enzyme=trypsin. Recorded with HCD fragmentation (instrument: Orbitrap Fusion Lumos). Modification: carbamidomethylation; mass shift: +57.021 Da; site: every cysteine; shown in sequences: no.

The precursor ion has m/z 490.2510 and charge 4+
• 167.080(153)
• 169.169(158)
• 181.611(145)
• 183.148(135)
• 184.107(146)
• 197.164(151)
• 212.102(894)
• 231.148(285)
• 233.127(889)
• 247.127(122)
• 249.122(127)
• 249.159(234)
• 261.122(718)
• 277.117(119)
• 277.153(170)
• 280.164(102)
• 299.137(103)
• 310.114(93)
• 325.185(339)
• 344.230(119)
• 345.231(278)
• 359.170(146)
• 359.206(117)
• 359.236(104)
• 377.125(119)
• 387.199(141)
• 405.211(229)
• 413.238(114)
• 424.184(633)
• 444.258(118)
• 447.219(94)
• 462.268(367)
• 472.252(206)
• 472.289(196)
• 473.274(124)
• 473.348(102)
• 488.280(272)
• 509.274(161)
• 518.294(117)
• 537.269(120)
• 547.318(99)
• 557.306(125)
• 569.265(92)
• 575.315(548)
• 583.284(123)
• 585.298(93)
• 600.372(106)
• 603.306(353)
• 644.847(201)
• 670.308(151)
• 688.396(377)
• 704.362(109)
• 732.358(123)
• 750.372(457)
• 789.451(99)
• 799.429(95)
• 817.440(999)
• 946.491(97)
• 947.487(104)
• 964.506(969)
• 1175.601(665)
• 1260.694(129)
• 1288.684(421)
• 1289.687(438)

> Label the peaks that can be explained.
- 247.127: y(2)
- 325.185: internal-PNL
- 359.170: internal-FPN
- 387.199: b(3)-H2O
- 405.211: b(3)
- 413.238: internal-ELGL
- 424.184: internal-PYY
- 447.219: internal-FELG
- 472.252: internal-FPNL
- 518.294: b(4)
- 537.269: internal-LPYY
- 547.318: a(5)
- 557.306: b(5)-H2O
- 575.315: b(5)
- 585.298: internal-PNLPY
- 644.847: b(11)²⁺
- 670.308: y(5)
- 688.396: b(6)
- 789.451: a(7)
- 799.429: b(7)-H2O
- 817.440: b(7)
- 946.491: b(8)-H2O
- 947.487: b(8)-NH3
- 964.506: b(8)
- 1175.601: b(10)
- 1260.694: a(11)
- 1288.684: b(11)
- 1289.687: b(11) 13C

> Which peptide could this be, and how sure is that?
#1 KFELGLEFPNLPYYID	99%

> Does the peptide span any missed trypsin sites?
Uncut after K1; total 1.

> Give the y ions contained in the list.
y2 and y5.

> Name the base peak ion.
That's b(7) at m/z 817.440, in other words the first 7 residues (KFELGLE), charge 1+.

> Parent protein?
Glutathione S-transferase class-mu 26 kDa isozyme (P08515, Schistosoma japonicum), residues 45 to 60.